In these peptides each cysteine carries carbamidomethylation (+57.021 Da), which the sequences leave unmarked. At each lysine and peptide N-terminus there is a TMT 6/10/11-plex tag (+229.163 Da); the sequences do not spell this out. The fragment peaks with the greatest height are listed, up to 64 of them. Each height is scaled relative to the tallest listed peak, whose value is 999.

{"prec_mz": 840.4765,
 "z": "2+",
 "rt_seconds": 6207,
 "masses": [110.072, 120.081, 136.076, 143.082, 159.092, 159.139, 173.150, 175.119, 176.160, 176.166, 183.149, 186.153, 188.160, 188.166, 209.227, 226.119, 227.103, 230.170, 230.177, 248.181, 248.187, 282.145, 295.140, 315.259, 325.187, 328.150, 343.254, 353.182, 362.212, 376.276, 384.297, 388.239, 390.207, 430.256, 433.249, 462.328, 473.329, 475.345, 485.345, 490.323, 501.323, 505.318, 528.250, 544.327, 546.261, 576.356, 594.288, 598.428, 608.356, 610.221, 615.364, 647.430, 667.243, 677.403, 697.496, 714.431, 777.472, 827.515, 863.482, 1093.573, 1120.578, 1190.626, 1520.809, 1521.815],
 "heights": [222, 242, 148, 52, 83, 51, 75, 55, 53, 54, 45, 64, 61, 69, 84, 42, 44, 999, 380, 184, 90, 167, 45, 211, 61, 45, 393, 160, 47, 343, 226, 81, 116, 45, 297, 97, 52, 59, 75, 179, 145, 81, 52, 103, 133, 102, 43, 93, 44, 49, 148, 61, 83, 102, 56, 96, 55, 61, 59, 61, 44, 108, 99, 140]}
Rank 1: LFPETWTAEK
ID confidence: 0.99
Could also be: none found
PTMs: only the fixed ones
Formula: C74[13C]8H124N14[15N]2O21
Matched intensity: 40%
Backbone bonds with an ion: 8 of 9
Protein match: NADH dehydrogenase [ubiquinone] 1 alpha subcomplex assembly factor 4 (NDUFAF4, Q9P032)
Protein positions: 128-137
Species: Homo sapiens
Peak labels:
376.276 y1
505.318 y2
576.356 y3
677.403 y4
863.482 y5
1093.573 y7
1190.626 y8
343.254 b1
490.323 b2
315.259 a1
462.328 a2
328.150 int. PET
120.081 immonium F
159.092 immonium W
230.170 intact tag

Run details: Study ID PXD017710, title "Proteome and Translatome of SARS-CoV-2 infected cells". organism=Homo sapiens. The sample: run type: fraction series; material: cells; fraction: 5. Digestion was done with trypsin. Run on Q Exactive HF, fragmented with HCD.